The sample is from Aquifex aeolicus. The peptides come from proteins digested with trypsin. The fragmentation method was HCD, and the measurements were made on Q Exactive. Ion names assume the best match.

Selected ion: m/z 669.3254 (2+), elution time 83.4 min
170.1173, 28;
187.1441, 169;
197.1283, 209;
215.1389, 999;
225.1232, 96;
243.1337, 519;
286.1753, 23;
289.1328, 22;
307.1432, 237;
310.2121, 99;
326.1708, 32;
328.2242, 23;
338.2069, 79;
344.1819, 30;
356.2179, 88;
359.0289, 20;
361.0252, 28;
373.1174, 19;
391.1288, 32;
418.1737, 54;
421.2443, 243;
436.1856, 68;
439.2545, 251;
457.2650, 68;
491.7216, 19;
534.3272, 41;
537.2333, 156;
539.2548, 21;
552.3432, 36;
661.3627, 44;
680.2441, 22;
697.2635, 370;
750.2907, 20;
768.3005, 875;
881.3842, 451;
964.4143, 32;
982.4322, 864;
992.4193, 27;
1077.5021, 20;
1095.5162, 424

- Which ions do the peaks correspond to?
  307.1432,y(2) +C(+57.02)K
436.1856,y(3) +E
537.2333,y(4) +T
697.2635,y(5) +C(+57.02)
768.3005,y(6) +A
881.3842,y(7) +L
982.4322,y(8) +T
491.7216,y(8)^2+
1095.5162,y(9) +I
243.1337,b(2) +EI
356.2179,b(3) +I
457.2650,b(4) +T
289.1328,y(2)-H2O
418.1737,y(3)-H2O
680.2441,y(5)-NH3
750.2907,y(6)-H2O
964.4143,y(8)-H2O
1077.5021,y(9)-H2O
539.2548,y(9)-H2O^2+
225.1232,b(2)-H2O
338.2069,b(3)-H2O
439.2545,b(4)-H2O
552.3432,b(5)-H2O
215.1389,a(2)
328.2242,a(3)
286.1753,internal-TLA
373.1174,internal-C(+57.02)TE-H2O
391.1288,internal-C(+57.02)TE

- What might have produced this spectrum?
  EIITLAC(+57.02)TEC(+57.02)K
Certainty: 0.99

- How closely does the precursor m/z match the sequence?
  m/z calculated: 669.3256. Resulting error: -0.3 ppm.

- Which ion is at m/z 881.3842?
  m/z 881.3842 is labelled y(7), which refers to the last 7 residues (LACTECK), charge 1+.